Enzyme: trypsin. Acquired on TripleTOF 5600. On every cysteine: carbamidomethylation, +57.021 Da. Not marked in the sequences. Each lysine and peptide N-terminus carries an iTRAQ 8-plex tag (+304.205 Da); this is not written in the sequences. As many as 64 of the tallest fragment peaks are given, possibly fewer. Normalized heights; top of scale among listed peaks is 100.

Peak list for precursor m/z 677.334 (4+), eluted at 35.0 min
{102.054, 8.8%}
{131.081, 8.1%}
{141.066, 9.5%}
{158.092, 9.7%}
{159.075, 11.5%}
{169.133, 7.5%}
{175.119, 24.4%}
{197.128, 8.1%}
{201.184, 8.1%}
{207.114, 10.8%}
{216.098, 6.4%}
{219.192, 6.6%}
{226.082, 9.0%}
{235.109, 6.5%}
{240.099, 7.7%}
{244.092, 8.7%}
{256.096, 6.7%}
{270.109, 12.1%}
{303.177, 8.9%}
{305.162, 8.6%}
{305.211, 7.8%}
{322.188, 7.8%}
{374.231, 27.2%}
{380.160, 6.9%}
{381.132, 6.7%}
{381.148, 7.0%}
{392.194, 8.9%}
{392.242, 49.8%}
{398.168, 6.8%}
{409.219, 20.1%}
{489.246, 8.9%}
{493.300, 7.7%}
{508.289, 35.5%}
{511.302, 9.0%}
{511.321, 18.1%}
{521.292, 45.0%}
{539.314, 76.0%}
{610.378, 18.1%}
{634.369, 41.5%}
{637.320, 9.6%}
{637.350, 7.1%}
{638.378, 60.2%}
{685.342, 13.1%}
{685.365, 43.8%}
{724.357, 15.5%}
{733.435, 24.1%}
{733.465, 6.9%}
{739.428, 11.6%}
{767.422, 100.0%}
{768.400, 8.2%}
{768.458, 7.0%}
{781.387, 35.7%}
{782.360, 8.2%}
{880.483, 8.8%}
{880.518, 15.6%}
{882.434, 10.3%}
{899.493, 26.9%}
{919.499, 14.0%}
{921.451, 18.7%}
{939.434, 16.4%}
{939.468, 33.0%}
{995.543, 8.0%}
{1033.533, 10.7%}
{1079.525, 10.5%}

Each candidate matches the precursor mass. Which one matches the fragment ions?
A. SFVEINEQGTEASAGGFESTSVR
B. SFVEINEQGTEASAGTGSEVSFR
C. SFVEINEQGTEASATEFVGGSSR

B = SFVEINEQGTEASAGTGSEVSFR.

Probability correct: 0.99
Fragment matches: 175.119 = y1 +R, 322.188 = y2 +F, 409.219 = y3 +S, 508.289 = y4 +V, 637.320 = y5 +E, 724.357 = y6 +S, 781.387 = y7 +G, 882.434 = y8 +T, 939.468 = y9 +G, 392.242 = b1 +S, 539.314 = b2 +F, 638.378 = b3 +V, 767.422 = b4 +E, 880.518 = b5 +I, 158.092 = y1-17, 305.162 = y2-17, 392.194 = y3-17, 921.451 = y9-18, 1079.525 = y11-18, 521.292 = b2-18, 511.321 = a2, 610.378 = a3, 739.428 = a4, 131.081 = internal GT-28, 141.066 = internal GT-18, 159.075 = internal GT, 207.114 = internal SF-28, 216.098 = internal SAG, 226.082 = internal NE-18, 235.109 = internal SF, 244.092 = internal NE, 102.054 = imm(E), 305.211 = whole tag